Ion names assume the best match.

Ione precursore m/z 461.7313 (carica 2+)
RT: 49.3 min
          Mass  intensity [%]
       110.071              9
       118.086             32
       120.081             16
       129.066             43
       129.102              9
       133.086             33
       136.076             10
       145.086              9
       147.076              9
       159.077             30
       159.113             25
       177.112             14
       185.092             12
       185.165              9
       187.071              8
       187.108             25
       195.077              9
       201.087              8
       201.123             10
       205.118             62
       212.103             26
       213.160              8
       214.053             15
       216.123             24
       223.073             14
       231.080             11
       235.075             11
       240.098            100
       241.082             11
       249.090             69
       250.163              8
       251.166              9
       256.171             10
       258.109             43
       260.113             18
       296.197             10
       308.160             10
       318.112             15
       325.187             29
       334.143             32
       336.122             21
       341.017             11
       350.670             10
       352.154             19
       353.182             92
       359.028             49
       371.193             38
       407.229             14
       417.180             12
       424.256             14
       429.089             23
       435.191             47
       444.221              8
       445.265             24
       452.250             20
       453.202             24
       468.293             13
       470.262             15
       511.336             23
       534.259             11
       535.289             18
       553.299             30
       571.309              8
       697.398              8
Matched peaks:
mz,ion
118.086,y_1
205.118,y_2
352.154,y_3
453.202,y_4
258.109,b_2
371.193,b_3
470.262,b_4
571.309,b_5
187.108,y_2-H2O
334.143,y_3-H2O
435.191,y_4-H2O
534.259,y_5-H2O
240.098,b_2-H2O
241.082,b_2-NH3
353.182,b_3-H2O
452.250,b_4-H2O
553.299,b_5-H2O
185.165,LV-CO internal
201.123,VT internal
213.160,LV internal
231.080,TM[+15.9949]-H2O internal
235.075,M[+15.9949]S internal
249.090,TM[+15.9949] internal
318.112,TM[+15.9949]S-H2O internal
336.122,TM[+15.9949]S internal
Interpretation: EQLVTM[+15.9949]SV - 0.99
Mods: oxidation on M6
Calculated monoisotopic mass: 921.4477 Da
Precursor error: +0.3 ppm
Matched intensity: 54%
Cleavages seen: 6 of 7
Precursor neutral mass: 921.448 Da

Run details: Origin (species): Homo sapiens. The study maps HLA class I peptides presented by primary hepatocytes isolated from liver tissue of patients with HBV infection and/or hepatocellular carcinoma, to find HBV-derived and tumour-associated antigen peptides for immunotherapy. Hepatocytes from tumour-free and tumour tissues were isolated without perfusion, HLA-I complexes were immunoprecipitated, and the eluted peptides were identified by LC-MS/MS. Conditions of this sample: extract: HLA-I bound peptides (immunoprecipitation). Data were acquired on peptides that had not been treated with a protease. Spectra were recorded on Orbitrap Fusion Lumos using HCD fragmentation.